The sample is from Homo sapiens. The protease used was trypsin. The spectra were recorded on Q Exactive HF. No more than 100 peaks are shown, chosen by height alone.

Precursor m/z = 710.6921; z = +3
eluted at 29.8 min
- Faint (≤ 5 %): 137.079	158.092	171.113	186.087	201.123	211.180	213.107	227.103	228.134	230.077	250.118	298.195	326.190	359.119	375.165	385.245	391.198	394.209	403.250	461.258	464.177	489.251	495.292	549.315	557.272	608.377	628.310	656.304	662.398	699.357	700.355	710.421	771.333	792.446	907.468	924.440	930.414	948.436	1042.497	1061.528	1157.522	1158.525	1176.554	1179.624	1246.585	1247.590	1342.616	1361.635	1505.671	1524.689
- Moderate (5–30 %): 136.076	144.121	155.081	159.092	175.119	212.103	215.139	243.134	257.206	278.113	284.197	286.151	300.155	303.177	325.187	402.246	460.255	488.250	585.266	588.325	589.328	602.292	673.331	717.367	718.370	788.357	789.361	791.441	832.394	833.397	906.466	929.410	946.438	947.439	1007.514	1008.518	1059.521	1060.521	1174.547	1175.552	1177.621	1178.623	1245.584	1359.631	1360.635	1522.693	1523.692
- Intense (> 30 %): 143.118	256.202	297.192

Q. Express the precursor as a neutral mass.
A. 2129.054 Da, calculated as (m/z − 1.00728) × 3.

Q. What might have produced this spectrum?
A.
* (+57.02)-IIPGGIYNADLNDEWVQR (85%)

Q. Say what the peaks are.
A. [(136.076, "immonium Y"), (137.079, "immonium Y isotope"), (143.118, "a(1)"), (144.121, "a(1) isotope"), (155.081, "internal PG"), (158.092, "y(1)-NH3"), (159.092, "immonium W"), (171.113, "b(1)"), (175.119, "y(1)"), (186.087, "internal NA"), (212.103, "internal PGG"), (213.107, "internal PGG isotope"), (228.134, "internal LN"), (230.077, "internal ND"), (250.118, "internal YN-CO"), (256.202, "a(2)"), (257.206, "a(2) isotope"), (278.113, "internal YN"), (284.197, "b(2)"), (286.151, "y(2)-NH3"), (300.155, "internal ADL"), (303.177, "y(2)"), (325.187, "internal IPGG"), (326.190, "internal IPGG isotope"), (359.119, "internal NDE"), (391.198, "internal IYN"), (402.246, "y(3)"), (403.250, "y(3) isotope"), (464.177, "internal YNAD"), (488.250, "internal PGGIY"), (489.251, "internal PGGIY isotope"), (495.292, "b(5)"), (588.325, "y(4)"), (589.328, "y(4) isotope"), (602.292, "internal PGGIYN"), (608.377, "b(6)"), (699.357, "y(5)-H2O"), (700.355, "y(5)-H2O isotope"), (717.367, "y(5)"), (718.370, "y(5) isotope"), (832.394, "y(6)"), (833.397, "y(6) isotope"), (929.410, "y(7)-NH3"), (930.414, "y(7)-NH3 isotope"), (946.438, "y(7)"), (947.439, "y(7) isotope"), (948.436, "y(7) 2nd isotope"), (1042.497, "y(8)-NH3"), (1059.521, "y(8)"), (1060.521, "y(8) isotope"), (1061.528, "y(8) 2nd isotope"), (1157.522, "y(9)-NH3"), (1158.525, "y(9)-NH3 isotope"), (1174.547, "y(9)"), (1175.552, "y(9) isotope"), (1176.554, "y(9) 2nd isotope"), (1245.584, "y(10)"), (1246.585, "y(10) isotope"), (1247.590, "y(10) 2nd isotope"), (1359.631, "y(11)"), (1360.635, "y(11) isotope"), (1361.635, "y(11) 2nd isotope"), (1505.671, "y(12)-NH3"), (1522.693, "y(12)"), (1523.692, "y(12) isotope"), (1524.689, "y(12) 2nd isotope")]

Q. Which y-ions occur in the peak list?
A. y1, y2, y3, y4, y5, y6, y7, y8, y9, y10, y11 and y12.

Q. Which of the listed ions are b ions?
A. b1, b2, b5 and b6.

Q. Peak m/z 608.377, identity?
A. m/z 608.377, ion b(6), the first 6 residues (IIPGGI), charge 1+.